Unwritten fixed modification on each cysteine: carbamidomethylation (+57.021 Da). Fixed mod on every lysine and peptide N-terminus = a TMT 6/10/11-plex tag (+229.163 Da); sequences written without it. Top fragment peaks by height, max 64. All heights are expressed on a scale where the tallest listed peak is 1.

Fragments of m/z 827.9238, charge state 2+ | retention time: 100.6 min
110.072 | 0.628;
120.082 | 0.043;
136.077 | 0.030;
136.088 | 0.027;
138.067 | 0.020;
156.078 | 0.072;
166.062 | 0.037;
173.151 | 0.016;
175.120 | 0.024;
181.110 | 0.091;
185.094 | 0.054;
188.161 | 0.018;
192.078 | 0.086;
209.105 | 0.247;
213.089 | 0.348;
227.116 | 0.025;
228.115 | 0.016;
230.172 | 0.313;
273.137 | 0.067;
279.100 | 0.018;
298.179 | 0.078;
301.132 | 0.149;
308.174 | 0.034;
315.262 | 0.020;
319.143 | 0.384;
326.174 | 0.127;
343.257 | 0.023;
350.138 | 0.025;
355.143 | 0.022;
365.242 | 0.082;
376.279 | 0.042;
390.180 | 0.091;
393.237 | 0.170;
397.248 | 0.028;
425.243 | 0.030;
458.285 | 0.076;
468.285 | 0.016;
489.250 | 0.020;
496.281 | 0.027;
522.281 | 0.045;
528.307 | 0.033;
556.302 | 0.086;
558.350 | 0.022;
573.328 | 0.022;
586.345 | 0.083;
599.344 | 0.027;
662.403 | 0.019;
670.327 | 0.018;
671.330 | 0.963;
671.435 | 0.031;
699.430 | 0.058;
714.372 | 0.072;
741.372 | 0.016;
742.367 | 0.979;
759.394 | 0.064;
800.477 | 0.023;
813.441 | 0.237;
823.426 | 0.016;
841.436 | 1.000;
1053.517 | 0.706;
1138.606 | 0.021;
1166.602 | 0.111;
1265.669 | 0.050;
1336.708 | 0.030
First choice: YYDAVPDIVAHY
Probability correct: 99%
Mods: only the fixed ones | Elemental formula: C76[13C]4H112N15[15N]O22 | Mass error: +5.4 ppm | Explained intensity: 86% | Bonds covered: 9 of 11 | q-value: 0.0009 | Neutral mass: 1653.833 Da | Peptide ends: one end was not made by the enzyme
Identified fragments:
110.072 | 0.628 "immonium H";
120.082 | 0.043 "n/a";
136.077 | 0.030 "immonium Y";
136.088 | 0.027 "n/a";
138.067 | 0.020 "n/a";
156.078 | 0.072 "n/a";
166.062 | 0.037 "n/a";
173.151 | 0.016 "n/a";
175.120 | 0.024 "n/a";
181.110 | 0.091 "int. AH-CO";
185.094 | 0.054 "int. PD-CO";
188.161 | 0.018 "n/a";
192.078 | 0.086 "n/a";
209.105 | 0.247 "int. AH";
213.089 | 0.348 "int. PD";
227.116 | 0.025 "n/a";
228.115 | 0.016 "n/a";
230.172 | 0.313 "cleaved tag";
273.137 | 0.067 "n/a";
279.100 | 0.018 "int. YD";
298.179 | 0.078 "n/a";
301.132 | 0.149 "y_2-H2O";
308.174 | 0.034 "int. VAH";
315.262 | 0.020 "n/a";
319.143 | 0.384 "y_2";
326.174 | 0.127 "int. PDI";
343.257 | 0.023 "n/a";
350.138 | 0.025 "int. YDA";
355.143 | 0.022 "n/a";
365.242 | 0.082 "a_1";
376.279 | 0.042 "n/a";
390.180 | 0.091 "y_3";
393.237 | 0.170 "b_1";
397.248 | 0.028 "n/a";
425.243 | 0.030 "int. VPDI";
458.285 | 0.076 "n/a";
468.285 | 0.016 "n/a";
489.250 | 0.020 "y_4";
496.281 | 0.027 "int. PDIVA";
522.281 | 0.045 "n/a";
528.307 | 0.033 "a_2";
556.302 | 0.086 "b_2";
558.350 | 0.022 "n/a";
573.328 | 0.022 "n/a";
586.345 | 0.083 "n/a";
599.344 | 0.027 "n/a";
662.403 | 0.019 "n/a";
670.327 | 0.018 "n/a";
671.330 | 0.963 "b_3";
671.435 | 0.031 "n/a";
699.430 | 0.058 "n/a";
714.372 | 0.072 "a_4";
741.372 | 0.016 "n/a";
742.367 | 0.979 "b_4";
759.394 | 0.064 "n/a";
800.477 | 0.023 "n/a";
813.441 | 0.237 "a_5";
823.426 | 0.016 "b_5-H2O";
841.436 | 1.000 "b_5";
1053.517 | 0.706 "b_7";
1138.606 | 0.021 "a_8";
1166.602 | 0.111 "b_8";
1265.669 | 0.050 "b_9";
1336.708 | 0.030 "b_10"

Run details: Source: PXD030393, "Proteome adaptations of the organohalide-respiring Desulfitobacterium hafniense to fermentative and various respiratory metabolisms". The material is from Desulfitobacterium hafniense DCB-2. Sample conditions: strain: DCB-2; material: cells; extract: OFF-Gel peptide fraction; fraction: 01. Protein digestion was performed with trypsin. Spectra from Orbitrap Fusion Lumos, fragmentation method HCD.